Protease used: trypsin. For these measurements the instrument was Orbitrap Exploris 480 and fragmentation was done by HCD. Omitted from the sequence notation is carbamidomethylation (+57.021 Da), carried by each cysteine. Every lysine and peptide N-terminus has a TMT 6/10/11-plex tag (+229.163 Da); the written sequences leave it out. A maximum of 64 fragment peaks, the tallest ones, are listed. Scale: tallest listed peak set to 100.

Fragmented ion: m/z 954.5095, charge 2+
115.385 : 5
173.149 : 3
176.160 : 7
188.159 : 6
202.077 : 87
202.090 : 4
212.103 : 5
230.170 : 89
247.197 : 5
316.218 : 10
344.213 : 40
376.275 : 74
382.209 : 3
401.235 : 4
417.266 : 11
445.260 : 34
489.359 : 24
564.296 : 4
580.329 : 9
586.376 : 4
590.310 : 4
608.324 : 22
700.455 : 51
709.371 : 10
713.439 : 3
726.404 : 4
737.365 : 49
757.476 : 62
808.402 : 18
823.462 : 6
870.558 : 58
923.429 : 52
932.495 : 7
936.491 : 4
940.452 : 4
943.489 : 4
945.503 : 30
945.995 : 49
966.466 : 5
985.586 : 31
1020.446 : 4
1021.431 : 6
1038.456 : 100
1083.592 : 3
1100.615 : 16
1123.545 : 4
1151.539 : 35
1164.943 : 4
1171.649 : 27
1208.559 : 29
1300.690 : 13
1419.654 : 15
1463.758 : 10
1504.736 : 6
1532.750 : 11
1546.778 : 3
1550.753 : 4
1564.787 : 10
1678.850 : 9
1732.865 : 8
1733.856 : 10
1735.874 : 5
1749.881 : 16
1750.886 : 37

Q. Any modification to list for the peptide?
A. No.

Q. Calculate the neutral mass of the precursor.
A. 1907.004 Da = 2 × (m/z − 1.00728).

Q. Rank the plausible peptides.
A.
  NTYEADDLGPNIK (confidence 99%)

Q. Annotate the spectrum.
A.
ion	m/z
int. PN	212.103
tag ion	230.170
a(1)	316.218
b(1)	344.213
y(1)	376.275
int. LGPN	382.209
a(2)	417.266
b(2)	445.260
y(2)	489.359
a(3)	580.329
y(3)-NH3	586.376
b(3)-H2O	590.310
b(3)	608.324
y(4)	700.455
a(4)	709.371
b(4)	737.365
y(5)	757.476
b(5)	808.402
y(6)	870.558
b(6)	923.429
parent-H2O²⁺	945.503
parent-NH3²⁺	945.995
y(7)	985.586
b(7)-H2O	1020.446
b(7)-NH3	1021.431
b(7)	1038.456
y(8)-NH3	1083.592
y(8)	1100.615
a(8)	1123.545
b(8)	1151.539
y(9)	1171.649
b(9)	1208.559
y(10)	1300.690
b(11)	1419.654
y(11)	1463.758
a(12)	1504.736
b(12)	1532.750
y(12)-H2O	1546.778

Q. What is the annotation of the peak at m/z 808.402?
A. The ion at m/z 808.402 is b(5), corresponding to the first 5 residues (NTYEA), charge 1+.

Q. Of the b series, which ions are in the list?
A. b1, b2, b3, b4, b5, b6, b7, b8, b9, b11 and b12.

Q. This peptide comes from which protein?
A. 2Fe-2S iron-sulfur cluster binding domain-containing protein (EU348_14180, A0A411DPI6, Chryseobacterium indologenes), residues 146 to 158 (not unique: other genes encoding it, 1).

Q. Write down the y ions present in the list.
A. y1, y2, y4, y5, y6, y7, y8, y9, y10 and y11.